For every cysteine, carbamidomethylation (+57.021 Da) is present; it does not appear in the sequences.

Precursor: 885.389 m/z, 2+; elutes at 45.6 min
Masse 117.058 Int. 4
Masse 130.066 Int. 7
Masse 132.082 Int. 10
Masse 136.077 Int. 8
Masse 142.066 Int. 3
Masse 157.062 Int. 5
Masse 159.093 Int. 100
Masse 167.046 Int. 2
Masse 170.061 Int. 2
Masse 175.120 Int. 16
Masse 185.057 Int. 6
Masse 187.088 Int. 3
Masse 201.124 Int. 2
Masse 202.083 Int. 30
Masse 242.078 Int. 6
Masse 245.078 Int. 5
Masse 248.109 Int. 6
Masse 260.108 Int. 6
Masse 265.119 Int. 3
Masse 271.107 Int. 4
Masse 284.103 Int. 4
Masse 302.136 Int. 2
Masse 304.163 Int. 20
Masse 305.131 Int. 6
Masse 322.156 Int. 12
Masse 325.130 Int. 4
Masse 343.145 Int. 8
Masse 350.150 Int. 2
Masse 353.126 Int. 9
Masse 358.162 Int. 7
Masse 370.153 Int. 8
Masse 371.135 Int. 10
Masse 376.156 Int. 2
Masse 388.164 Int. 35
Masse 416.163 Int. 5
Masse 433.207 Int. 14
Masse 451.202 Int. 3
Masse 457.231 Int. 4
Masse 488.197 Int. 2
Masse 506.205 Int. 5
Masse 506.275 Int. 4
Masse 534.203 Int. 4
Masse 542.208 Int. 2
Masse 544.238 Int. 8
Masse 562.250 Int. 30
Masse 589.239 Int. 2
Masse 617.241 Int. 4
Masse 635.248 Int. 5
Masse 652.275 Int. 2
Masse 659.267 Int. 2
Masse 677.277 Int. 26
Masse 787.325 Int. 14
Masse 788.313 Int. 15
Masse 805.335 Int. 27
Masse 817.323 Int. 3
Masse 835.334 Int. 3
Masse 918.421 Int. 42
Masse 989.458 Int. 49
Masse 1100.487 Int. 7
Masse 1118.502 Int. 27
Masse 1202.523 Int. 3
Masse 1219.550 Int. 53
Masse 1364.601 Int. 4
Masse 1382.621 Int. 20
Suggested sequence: SNWYTEALQDEEER
Posterior probability: 0.99
Competing matches: n/a
Mods: none; Elemental formula: C75H108N20O30; Bonds covered: 12 of 13; Protein match: Melanoma-associated antigen B10 (MAGEB10, Q96LZ2); Protein positions: 304-317; Species: Homo sapiens
Peak labels: 136.08 immonium Y | 159.09 immonium W | 175.12 y1 | 185.06 b2-NH3 | 202.08 b2 | 245.08 internal DE | 265.12 internal YT | 302.14 internal TEA | 304.16 y2 | 322.16 internal WY-CO | 350.15 internal WY | 370.15 b3-H2O | 371.14 b3-NH3 | 388.16 b3 | 433.21 y3 | 451.20 y7-NH3++ | 534.20 b4-NH3 | 544.24 y4-H2O | 562.25 y4 | 635.25 b5-NH3 | 652.28 b5 | 659.27 y5-H2O | 677.28 y5 | 787.33 y6-H2O | 788.31 y6-NH3 | 805.34 y6 | 835.33 b7-NH3 | 918.42 y7 | 989.46 y8 | 1100.49 y9-H2O | 1118.50 y9 | 1202.52 y10-NH3 | 1219.55 y10 | 1364.60 y11-H2O | 1382.62 y11

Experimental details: The sample was sourced from Homo sapiens. Fragmentation = HCD.